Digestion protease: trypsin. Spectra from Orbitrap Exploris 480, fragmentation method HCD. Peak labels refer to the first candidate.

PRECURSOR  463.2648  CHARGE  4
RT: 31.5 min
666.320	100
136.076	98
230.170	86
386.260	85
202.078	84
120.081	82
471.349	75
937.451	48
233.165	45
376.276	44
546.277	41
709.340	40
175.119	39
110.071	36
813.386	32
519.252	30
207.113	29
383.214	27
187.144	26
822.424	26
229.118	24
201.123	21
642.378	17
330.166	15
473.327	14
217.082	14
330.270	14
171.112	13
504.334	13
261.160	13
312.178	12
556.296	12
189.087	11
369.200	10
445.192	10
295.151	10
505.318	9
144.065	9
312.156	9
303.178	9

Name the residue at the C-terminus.
It is arginine (R).

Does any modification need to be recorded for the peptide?
Yes, the peptide carries a TMT 6/10/11-plex tag on K2.

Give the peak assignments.
y1 +R (175.119), y2 +H (312.178), y3 +A (383.214), y4 +Y (546.277), y5 +Y (709.340), y6 +L (822.424), y7 +D (937.451), b2 +LK(tmt) (471.349), y2-NH3 (295.151), internal-IDT-H2O (312.156), internal-IDT (330.166), internal-DTID (445.192), imm(H) (110.071), imm(Y) (136.076), cleaved tag (230.170)

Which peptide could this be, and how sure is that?
LK(tmt)IDTIDLYYAHR - 0.99

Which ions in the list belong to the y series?
y1, y2, y3, y4, y5, y6 and y7.

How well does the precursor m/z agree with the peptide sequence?
Compared with the calculated m/z (463.2648), the error amounts to 0.0 ppm.

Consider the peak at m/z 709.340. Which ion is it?
m/z 709.340 is due to y5, that is, the last 5 residues (YYAHR), charge 1+.

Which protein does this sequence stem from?
Aldo/keto reductase (AOB46_01210, A0A0N0IXZ9, Chryseobacterium indologenes), residues 119 to 131 (not unique: other genes encoding it, 2).